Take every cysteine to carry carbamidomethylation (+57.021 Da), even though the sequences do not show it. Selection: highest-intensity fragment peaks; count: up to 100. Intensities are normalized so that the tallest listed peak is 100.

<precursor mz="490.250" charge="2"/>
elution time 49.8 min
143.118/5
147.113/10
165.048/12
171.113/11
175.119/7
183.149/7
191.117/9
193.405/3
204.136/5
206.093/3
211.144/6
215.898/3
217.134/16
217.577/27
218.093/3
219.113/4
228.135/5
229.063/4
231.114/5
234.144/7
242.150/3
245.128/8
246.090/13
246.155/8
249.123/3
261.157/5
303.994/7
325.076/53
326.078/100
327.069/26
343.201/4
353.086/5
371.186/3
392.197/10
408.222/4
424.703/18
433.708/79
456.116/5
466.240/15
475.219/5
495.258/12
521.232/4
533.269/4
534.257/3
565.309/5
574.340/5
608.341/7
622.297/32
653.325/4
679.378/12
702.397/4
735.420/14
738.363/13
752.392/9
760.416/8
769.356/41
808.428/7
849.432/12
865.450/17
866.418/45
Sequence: IPFTEMGGK (very strong, 99%)
Elemental formula: C44H70N10O13S
Explained intensity: 36%
Cleavages seen: 8 of 8
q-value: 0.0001
Protein: Synaptotagmin-2 isoform X1 (syt2a, A0AC58INT1)
Protein positions: 220-228
Taxon: Danio rerio
Stretches of unproven order: none
Matched peaks:
433.708 y8^2
866.418 y8
769.356 y7
622.297 y6
424.703 y8-H2O^2
246.090 internal MGG
147.113 y1
392.197 y4
183.149 a2
211.144 b2
204.136 y2
261.157 y3
475.219 internal PFTE
521.232 y5

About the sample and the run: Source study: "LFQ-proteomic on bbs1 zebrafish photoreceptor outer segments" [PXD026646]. The material is from Danio rerio. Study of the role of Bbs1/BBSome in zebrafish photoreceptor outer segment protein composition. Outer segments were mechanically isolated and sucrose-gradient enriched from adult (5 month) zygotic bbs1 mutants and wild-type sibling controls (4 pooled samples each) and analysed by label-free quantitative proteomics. Recorded for this sample: material: photoreceptor outer segments (retina); genotype: bbs1 knockout; time: adult, 5 months; extract: sucrose gradient enriched outer segments. The proteins had been digested by trypsin. Setup: Q Exactive HF, HCD.